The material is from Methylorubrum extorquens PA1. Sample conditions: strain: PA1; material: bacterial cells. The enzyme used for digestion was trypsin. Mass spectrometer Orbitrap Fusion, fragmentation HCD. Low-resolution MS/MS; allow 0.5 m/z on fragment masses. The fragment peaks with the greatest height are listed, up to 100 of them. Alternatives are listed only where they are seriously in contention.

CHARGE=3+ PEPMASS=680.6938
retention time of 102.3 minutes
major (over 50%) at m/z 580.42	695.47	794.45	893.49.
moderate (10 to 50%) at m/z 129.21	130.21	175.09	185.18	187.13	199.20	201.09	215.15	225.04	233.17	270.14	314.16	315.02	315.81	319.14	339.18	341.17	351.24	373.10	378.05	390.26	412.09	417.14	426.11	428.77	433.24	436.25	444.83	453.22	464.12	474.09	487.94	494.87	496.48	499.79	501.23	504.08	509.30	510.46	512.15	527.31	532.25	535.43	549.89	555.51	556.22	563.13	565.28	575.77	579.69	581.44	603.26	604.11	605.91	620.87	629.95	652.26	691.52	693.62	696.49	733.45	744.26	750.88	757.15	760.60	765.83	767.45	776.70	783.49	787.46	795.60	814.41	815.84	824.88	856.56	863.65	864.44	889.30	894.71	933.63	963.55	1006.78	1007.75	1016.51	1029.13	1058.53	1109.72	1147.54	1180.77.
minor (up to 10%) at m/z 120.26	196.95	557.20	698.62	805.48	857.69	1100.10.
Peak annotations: 175.09 -> y1 +R; 417.14 -> y3 +IE; 580.42 -> y4 +Y; 695.47 -> y5 +D; 794.45 -> y6 +V; 893.49 -> y7 +V; 1006.78 -> y8 +I; 129.21 -> b2 +GA; 1147.54 -> b11; 787.46 -> b8-NH3; 933.63 -> b17 2+ or b9; 120.26 -> Imm-F; 581.44 -> y4 isotope; 696.49 -> y5 isotope; 795.60 -> y6 isotope
Sequence: GATLAKDFETIVVDYIER
Certainty: 99%
Modified residues: none | Monoisotopic mass: 2039.0575 Da | Precursor mass error: +1.0 ppm | Matched intensity: 27% | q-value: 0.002 | Protein: 4-hydroxy-3-methylbut-2-en-1-yl diphosphate synthase (flavodoxin) (ispG, A0A2N9AUL0) | Location: 414-431 | Neutral mass: 2039.060 Da | Order not fixed by the main ion series: G1-A2, T3-T10, I16-E17